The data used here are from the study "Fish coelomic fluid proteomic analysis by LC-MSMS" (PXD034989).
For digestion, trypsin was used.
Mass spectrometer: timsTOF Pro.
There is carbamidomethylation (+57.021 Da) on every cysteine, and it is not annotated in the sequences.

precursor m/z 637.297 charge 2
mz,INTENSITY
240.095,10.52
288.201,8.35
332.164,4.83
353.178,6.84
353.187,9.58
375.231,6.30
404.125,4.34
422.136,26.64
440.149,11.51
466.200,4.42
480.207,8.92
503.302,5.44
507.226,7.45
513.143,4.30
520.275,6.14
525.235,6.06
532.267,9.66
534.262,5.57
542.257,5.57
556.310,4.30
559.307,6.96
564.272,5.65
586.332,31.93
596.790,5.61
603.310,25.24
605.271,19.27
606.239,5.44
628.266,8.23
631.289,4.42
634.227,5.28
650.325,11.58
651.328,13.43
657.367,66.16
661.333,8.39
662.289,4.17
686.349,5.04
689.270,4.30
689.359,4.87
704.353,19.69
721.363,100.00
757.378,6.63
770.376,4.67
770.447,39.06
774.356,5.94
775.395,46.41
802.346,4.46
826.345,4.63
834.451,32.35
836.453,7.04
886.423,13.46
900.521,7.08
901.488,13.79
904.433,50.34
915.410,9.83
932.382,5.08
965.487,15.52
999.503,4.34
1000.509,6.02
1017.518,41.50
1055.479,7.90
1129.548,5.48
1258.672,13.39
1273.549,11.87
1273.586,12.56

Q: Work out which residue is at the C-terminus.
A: R = arginine.

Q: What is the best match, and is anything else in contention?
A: EYM(+15.99)IAM(+15.99)QSLR
Assignment confidence: 99%
Alternatives: none

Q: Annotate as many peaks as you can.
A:
- y2, 288.201
- internal-M(+15.99)IA, 332.164
- y3, 375.231
- b3-H2O, 422.136
- b3, 440.149
- y4, 503.302
- y9-NH3++, 564.272
- y5-CH4SO, 586.332
- y5, 650.325
- y6-CH4SO, 657.367
- y6-NH3, 704.353
- y6, 721.363
- y7-CH4SO, 770.447
- y7, 834.451
- parent, 1273.586
Likely co-fragmented peptide: EQLEATAEDLR (2+, m/z 637.81): y4 532.267, y5 603.310, y7 775.395, y8 904.433, y9 1017.518